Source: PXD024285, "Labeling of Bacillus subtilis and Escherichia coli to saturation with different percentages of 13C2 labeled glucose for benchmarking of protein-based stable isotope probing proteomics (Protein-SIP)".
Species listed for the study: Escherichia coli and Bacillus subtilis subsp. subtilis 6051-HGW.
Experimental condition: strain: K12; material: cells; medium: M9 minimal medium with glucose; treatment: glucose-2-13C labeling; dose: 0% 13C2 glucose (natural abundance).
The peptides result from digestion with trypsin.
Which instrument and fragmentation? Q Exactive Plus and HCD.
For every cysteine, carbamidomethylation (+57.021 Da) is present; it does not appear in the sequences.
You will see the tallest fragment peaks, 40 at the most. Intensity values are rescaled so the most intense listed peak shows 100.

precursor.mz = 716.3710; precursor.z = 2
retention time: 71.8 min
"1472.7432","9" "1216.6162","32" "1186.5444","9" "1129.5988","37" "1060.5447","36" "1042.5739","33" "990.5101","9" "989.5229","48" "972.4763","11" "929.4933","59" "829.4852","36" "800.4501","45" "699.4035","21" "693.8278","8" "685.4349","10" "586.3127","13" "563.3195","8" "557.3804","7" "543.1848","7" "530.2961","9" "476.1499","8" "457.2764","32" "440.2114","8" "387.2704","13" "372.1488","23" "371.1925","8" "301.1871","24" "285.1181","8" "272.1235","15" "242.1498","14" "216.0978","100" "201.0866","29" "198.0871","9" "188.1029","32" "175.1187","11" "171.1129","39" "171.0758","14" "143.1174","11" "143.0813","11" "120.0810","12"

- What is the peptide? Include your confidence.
  NTSSLETIEGVGPK
Assignment confidence: almost certain
Next best: nothing close

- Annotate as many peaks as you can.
  * 301.1871 = y_3+
* 457.2764 = y_5+
* 586.3127 = y_6+
* 699.4035 = y_7+
* 800.4501 = y_8+
* 929.4933 = y_9+
* 1042.5739 = y_10+
* 1129.5988 = y_11+
* 216.0978 = b_2+
* 198.0871 = b_2-H2O+
* 285.1181 = b_3-H2O+
* 372.1488 = b_4-H2O+
* 188.1029 = a_2+

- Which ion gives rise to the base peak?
  The peak at m/z 216.0978 is b_2+: the first 2 residues (NT), charge 1+.

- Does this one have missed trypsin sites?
  No.

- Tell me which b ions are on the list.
  b2.

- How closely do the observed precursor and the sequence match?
  The calculated m/z comes out at 716.3699, for an error of +1.5 ppm.